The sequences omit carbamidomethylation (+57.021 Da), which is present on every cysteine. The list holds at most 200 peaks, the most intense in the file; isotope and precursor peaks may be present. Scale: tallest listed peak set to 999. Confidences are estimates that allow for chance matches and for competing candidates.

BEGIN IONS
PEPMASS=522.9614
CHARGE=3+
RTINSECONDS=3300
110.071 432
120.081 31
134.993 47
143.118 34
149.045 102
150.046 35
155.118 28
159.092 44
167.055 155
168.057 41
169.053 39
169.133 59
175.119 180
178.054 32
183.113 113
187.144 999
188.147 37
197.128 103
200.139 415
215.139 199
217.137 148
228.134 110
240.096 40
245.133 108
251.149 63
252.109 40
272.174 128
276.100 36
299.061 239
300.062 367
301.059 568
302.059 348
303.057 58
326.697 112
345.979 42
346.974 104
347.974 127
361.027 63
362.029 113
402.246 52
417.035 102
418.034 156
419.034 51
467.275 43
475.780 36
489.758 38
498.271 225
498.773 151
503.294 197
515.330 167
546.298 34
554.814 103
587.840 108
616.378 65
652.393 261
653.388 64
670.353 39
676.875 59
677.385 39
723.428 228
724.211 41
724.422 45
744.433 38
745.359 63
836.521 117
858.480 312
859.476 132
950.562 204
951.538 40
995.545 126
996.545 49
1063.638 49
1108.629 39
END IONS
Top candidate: TLMILHNQITGIGR (90%)
Elemental formula: C68H119N21O19S; Error: -5.6 ppm; Cleavages seen: 9 of 13; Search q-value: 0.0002; Organism: Homo sapiens; Neutral mass: 1565.862 Da; Residues the ladder does not order: T1-L2, M3-I4, G11-G13
Marked peaks: y1 +R = 175.119; y4 +GIG = 402.246; y5 +T = 503.294; y6 +I = 616.378; y7 +Q = 744.433; y8 +N = 858.480; y9 +H = 995.545; y9^2 = 498.271; y10 +L = 1108.629; y10^2 = 554.814; y12^2 +MI = 676.875; b2 +TL = 215.139; y9-NH3^2 = 489.758; y10-NH3^2 = 546.298; b2-H2O = 197.128; a2 = 187.144; int GIG = 228.134; imm H = 110.071; a2 13C = 188.147; y9^2 13C = 498.773; y8 13C = 859.476; y9 13C = 996.545

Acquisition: The sample analysed here came from Homo sapiens. Recorded for this sample: material: aortic valve leaflet; extract: 4 M guanidine hydrochloride extract (core matrisome), deglycosylated. Protease used: trypsin. Data were collected with HCD fragmentation on Q Exactive HF.